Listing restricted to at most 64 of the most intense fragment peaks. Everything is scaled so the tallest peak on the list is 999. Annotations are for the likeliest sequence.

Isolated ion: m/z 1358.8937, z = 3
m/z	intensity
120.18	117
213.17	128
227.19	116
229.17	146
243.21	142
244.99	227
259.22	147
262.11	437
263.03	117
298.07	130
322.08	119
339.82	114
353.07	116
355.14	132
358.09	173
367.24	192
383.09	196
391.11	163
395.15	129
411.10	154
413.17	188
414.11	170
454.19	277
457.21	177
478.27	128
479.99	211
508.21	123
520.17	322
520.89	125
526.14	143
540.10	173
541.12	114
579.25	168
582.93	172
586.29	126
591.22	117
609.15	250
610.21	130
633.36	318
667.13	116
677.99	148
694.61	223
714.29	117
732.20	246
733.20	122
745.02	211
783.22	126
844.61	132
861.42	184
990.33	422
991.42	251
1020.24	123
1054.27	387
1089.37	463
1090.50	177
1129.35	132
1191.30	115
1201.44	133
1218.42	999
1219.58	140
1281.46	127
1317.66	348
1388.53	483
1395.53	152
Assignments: -
Peptide: no peptide assigned
Measured neutral mass: 4073.659 Da

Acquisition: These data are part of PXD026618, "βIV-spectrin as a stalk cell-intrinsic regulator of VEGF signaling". In terms of species, the sample is from Mus musculus. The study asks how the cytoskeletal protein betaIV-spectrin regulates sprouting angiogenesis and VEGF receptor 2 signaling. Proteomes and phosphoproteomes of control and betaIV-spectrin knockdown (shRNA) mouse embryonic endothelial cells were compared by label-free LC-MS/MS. Experimental condition: material: endothelial cells; extract: phosphopeptide enrichment, TiO2. Spectra from Orbitrap Fusion Lumos. Expect fragment mass errors of up to 0.5 m/z.